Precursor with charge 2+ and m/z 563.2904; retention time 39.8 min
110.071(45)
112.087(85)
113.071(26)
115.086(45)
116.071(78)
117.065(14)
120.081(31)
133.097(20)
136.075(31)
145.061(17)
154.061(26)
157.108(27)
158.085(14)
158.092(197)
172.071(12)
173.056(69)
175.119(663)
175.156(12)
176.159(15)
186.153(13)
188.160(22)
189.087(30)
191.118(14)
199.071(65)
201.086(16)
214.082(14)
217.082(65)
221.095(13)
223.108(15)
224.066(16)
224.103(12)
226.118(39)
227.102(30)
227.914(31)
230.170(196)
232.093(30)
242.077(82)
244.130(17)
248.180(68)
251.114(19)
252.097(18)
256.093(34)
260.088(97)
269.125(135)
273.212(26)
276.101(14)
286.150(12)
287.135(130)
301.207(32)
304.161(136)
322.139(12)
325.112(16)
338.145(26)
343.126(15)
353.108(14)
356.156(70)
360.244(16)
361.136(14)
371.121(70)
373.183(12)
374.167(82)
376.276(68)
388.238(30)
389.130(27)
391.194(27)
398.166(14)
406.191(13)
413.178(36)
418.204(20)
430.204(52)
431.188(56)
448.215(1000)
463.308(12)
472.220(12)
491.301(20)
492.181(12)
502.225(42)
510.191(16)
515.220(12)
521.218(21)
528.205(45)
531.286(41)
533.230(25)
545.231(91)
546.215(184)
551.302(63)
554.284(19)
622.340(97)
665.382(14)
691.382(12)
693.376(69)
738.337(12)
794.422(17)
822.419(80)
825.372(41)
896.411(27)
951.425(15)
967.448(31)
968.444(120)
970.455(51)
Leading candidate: (tmt)-ASYAAEER (0.99)
Formula: C45[13C]4H77N12[15N]O17
Error: -0.2 ppm
Matched intensity: 35%
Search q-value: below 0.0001
Source protein: Vacuolar protein sorting-associated protein 16 homolog (VPS16, Q9H269)
Residues: 636-643
Observed mass: 1124.566 Da
Residues the ladder does not order: none
What each peak is:
175.119: y1
304.161: y2
738.337: y6
825.372: y7
301.207: b1
388.238: b2
551.302: b3
622.340: b4
693.376: b5
822.419: b6
157.108: y1-H2O
158.092: y1-NH3
286.150: y2-H2O
287.135: y2-NH3
273.212: a1
360.244: a2
665.382: a5
794.422: a6
554.284: precursor-H2O++
322.139: SYA internal
112.087: immonium R-NH3
136.075: immonium Y
230.170: intact tag

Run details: The biological source of the sample is Homo sapiens. Sample conditions: strain: HEK293; material: cell lysate; treatment: anti-myc co-immunoprecipitation (PMP22 bait); extract: anti-myc immunoprecipitate; method: TMT 6-plex, MudPIT LC-MS/MS. Protease used: trypsin. The peptide ions were fragmented by HCD.